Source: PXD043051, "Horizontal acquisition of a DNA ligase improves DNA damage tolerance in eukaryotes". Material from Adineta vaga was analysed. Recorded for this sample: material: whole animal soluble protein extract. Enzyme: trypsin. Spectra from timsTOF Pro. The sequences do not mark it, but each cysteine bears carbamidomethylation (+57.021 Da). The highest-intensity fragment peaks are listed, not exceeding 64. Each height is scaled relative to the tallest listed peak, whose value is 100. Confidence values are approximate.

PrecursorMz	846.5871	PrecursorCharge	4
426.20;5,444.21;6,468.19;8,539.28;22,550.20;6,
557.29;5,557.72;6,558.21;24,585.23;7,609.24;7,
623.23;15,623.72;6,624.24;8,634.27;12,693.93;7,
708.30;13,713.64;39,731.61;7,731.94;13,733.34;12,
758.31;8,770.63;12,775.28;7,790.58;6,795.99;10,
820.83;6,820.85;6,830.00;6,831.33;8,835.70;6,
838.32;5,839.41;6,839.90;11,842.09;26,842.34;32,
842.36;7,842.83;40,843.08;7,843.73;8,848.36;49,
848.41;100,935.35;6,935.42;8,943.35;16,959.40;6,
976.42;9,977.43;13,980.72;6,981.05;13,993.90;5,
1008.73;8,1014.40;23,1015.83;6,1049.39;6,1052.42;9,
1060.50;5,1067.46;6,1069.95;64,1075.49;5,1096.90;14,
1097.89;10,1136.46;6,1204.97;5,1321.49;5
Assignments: 634.27 = y5 | 733.34 = y6 +V | 848.36 = y7 +D | 976.42 = y8 +Q | 1075.49 = y9 +V | 820.85 = y14^2 | 1069.95 = y19^2 | 713.64 = y19^3 | 980.72 = y25^3 | 1014.40 = y26^3 +T | 444.21 = b4 | 557.29 = b5 +L | 831.33 = y7-NH3 | 959.40 = y8-NH3 | 426.20 = b4-H2O | 539.28 = b5-H2O | 842.09 = precursor-H2O^4 | 842.34 = precursor-NH3^4 | 981.05 = y25^3+i
Proposed peptide: DNLTLWTTDM[+15.9949]PGDNDNAHNEVQDVDDEQK, carrying a calcium ion in place of two protons (+37.947 Da) at an undetermined site
Confidence: long shot
Runners-up: DNLTLW[+15.9949]TTDMPGDNDNAHNEVQDVDDEQK with a calcium ion in place of two protons (+37.947 Da) (unlocalised), long shot